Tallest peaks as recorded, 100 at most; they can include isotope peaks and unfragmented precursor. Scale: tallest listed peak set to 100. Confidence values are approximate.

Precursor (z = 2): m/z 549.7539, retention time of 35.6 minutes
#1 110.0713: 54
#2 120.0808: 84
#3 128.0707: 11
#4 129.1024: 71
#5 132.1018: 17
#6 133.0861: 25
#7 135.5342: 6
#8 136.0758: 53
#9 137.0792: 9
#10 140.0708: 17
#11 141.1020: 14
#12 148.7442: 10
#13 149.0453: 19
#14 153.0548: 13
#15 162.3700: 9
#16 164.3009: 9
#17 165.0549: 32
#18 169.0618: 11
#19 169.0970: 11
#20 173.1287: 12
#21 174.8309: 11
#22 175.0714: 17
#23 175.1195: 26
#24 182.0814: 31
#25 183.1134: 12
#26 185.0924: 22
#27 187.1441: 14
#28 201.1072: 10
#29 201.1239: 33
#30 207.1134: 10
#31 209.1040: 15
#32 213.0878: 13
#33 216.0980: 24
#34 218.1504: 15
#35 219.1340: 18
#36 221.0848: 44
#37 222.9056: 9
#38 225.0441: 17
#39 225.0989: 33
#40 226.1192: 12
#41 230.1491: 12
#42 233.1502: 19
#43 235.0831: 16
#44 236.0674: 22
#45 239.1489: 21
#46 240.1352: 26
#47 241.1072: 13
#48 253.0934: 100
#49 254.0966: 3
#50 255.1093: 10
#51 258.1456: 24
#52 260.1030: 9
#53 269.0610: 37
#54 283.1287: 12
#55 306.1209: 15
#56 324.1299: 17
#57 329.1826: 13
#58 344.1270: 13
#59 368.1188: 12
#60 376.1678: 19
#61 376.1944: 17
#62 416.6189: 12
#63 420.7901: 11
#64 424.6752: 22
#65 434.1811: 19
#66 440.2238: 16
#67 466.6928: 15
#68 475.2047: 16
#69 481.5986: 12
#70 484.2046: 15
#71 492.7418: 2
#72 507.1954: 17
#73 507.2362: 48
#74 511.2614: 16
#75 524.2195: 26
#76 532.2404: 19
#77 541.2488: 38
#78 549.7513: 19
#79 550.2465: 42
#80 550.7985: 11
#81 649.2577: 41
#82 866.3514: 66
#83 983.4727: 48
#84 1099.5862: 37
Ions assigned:
- b2, 253.0934
- b7, 866.3514
- imm H, 110.0713
- y8, 983.4727
- a2, 225.0989
- b4, 524.2195
- b7-H2O^2+, 424.6752
- p^2+, 549.7513
- y2, 233.1502
- y1, 132.1018
- b4-NH3, 507.1954
- b8-H2O^2+, 475.2047
- b2-H2O, 235.0831
- b8^2+, 484.2046
- y3-H2O, 329.1826
- b3, 368.1188
- b2 iso1, 254.0966
Proposed sequence: DHDRPMNTL
Assignment confidence: 0.99
Mods: none
Elemental formula: C44H71N15O16S
Explained intensity: 26%
From protein: BBSome complex member BBS7 (BBS7, Q8IWZ6)
Measured neutral mass: 1097.493 Da
Stretches of unproven order: P5-N7

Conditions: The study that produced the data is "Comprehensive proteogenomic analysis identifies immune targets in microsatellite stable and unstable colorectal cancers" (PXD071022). Taxonomy: Homo sapiens. Digestion enzyme: none used. MS instrument: Orbitrap Ascend.